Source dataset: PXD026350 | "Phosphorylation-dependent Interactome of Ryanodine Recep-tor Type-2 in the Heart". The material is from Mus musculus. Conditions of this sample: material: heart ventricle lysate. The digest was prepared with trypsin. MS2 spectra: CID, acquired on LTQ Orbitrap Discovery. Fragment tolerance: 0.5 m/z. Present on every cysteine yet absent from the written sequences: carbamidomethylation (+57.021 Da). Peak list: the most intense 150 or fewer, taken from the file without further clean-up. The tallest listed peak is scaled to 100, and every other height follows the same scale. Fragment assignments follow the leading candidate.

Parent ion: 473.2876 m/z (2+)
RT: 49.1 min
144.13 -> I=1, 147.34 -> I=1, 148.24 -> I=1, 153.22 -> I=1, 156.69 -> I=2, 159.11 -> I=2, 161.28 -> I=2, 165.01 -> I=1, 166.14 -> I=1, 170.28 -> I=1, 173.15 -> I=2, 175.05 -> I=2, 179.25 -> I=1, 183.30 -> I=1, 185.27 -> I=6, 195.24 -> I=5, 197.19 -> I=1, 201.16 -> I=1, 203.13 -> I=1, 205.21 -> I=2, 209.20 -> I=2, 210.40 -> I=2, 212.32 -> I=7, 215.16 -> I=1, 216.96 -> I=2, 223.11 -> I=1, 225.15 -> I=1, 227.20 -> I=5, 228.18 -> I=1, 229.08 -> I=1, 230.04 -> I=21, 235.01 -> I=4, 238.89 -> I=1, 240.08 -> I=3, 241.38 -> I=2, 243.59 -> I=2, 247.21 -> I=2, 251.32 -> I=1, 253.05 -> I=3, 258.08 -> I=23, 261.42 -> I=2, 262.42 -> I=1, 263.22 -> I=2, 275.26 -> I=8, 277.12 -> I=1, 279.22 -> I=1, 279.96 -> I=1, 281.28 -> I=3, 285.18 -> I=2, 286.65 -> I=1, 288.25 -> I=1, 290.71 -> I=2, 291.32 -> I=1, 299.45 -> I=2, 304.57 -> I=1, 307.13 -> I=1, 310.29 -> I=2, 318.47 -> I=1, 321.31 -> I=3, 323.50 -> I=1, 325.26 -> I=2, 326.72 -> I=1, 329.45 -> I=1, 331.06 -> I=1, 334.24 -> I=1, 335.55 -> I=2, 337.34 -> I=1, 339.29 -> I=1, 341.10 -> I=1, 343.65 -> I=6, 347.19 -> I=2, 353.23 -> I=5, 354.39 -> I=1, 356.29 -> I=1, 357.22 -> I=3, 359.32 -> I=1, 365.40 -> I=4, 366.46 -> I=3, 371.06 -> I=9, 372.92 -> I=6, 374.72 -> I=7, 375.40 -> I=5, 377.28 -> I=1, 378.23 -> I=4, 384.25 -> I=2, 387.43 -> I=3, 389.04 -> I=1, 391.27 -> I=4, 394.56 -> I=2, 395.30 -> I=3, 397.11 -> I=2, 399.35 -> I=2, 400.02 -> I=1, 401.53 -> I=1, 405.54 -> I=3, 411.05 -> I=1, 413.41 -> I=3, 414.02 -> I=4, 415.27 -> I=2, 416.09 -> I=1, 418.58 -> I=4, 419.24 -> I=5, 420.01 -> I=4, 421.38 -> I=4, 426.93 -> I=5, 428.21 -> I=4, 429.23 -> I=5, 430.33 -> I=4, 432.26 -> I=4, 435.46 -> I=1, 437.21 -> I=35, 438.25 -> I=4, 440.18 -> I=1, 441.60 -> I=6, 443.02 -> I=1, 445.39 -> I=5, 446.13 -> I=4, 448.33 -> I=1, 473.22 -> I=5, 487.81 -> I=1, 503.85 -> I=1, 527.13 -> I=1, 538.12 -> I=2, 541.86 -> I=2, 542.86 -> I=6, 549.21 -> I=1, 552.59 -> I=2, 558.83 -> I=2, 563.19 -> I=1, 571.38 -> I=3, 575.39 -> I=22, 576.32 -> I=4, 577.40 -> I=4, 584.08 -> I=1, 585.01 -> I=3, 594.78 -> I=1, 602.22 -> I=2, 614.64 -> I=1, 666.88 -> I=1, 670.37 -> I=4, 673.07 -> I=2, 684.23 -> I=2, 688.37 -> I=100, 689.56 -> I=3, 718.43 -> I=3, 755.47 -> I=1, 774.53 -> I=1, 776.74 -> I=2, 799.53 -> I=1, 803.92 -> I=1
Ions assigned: no ion series assigned
Likeliest peptide: unidentified